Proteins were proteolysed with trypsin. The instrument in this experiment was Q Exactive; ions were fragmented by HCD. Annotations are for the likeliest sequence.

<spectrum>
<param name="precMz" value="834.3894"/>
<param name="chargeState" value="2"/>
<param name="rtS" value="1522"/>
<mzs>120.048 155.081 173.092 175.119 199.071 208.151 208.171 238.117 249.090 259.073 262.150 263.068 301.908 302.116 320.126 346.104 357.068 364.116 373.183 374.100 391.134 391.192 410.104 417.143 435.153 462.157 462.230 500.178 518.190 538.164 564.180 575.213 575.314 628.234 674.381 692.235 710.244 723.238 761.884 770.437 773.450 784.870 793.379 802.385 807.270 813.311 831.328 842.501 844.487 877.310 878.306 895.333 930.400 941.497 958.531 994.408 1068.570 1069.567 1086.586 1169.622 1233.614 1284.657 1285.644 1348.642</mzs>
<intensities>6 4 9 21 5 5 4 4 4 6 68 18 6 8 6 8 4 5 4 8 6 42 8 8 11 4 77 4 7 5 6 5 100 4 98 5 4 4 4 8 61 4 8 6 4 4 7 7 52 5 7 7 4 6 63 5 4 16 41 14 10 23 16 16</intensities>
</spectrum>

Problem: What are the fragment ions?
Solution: y1 at 175.119; y2 at 262.150; y3 at 391.192; y4 at 462.230; y5 at 575.314; y6 at 674.381; y7 at 773.450; y8 at 844.487; y9 at 958.531; y10 at 1086.586; y11 at 1233.614; y12 at 1348.642; b2 at 173.092; b3 at 320.126; b4 at 435.153; b6 at 710.244; b8 at 895.333; y3-H2O at 373.183; y9-NH3 at 941.497; y10-H2O at 1068.570; y10-NH3 at 1069.567; y11-CH4SO at 1169.622; y12-CH4SO at 1284.657; b2-H2O at 155.081; b3-H2O at 302.116; b4-H2O at 417.143; b5-CH4SO at 518.190; b5-H2O at 564.180; b6-H2O at 692.235; b7-NH3 at 807.270; b8-CH4SO at 831.328; b8-H2O at 877.310; b8-NH3 at 878.306; b9-CH4SO at 930.400; parent-CH4SO^2+ at 802.385; int. TM(+15.99) at 249.090; int. M(+15.99)D at 263.068; int. TM(+15.99)D-H2O at 346.104; int. TM(+15.99)D at 364.116; int. M(+15.99)DM(+15.99) at 410.104; int. M(+15.99)DM(+15.99)Q at 538.164

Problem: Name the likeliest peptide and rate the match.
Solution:
1) ATM(+15.99)DM(+15.99)QNAVVLAESR (prob. 99%)